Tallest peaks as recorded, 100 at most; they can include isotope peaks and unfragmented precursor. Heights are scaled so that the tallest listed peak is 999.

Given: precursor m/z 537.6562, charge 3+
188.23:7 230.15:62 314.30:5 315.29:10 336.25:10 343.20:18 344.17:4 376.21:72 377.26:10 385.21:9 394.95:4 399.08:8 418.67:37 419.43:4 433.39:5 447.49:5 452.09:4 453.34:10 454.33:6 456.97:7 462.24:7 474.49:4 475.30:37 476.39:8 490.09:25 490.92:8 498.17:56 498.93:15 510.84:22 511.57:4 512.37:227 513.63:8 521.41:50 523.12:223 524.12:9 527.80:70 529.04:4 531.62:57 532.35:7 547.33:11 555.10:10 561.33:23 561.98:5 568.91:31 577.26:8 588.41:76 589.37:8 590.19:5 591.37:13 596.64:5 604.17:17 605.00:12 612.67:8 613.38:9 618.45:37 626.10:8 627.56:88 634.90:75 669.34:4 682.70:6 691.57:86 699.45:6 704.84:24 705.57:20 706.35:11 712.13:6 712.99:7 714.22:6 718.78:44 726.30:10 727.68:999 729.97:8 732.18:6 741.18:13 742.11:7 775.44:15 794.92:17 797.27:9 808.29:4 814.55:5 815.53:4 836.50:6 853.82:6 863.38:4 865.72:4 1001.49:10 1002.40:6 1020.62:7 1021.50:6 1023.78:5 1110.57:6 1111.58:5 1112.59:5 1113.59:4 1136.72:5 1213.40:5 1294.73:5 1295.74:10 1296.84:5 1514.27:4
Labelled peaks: 512.37 b(7)++; 588.41 y(3); 634.90 y(9)++; 376.21 y(1); 531.62 precursor-H2O+++; 418.67 y(5)++; 475.30 y(2); 618.45 b(9)++; 568.91 b(8)++; 561.33 y(8)++; 510.84 y(7)++; 377.26 y(1) 13C; 476.39 y(2) 13C; 589.37 y(3) 13C
Peptide call: [+229.1629]-LFTPSPEIVK[+229.1629], carrying a sodium ion in place of a proton (+21.982 Da) at an undetermined site, probability 0.90
Protein: Polyribonucleotide nucleotidyltransferase 1, mitochondrial (PNPT1, Q8TCS8)

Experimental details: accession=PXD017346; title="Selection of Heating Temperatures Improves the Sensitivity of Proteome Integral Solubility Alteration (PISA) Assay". The sample material stems from Homo sapiens. Recorded for this sample: material: cell line lysate. For digestion, trypsin was used. Fragmentation: CID; instrument: Orbitrap Fusion. Fragment tolerance: 0.5 m/z.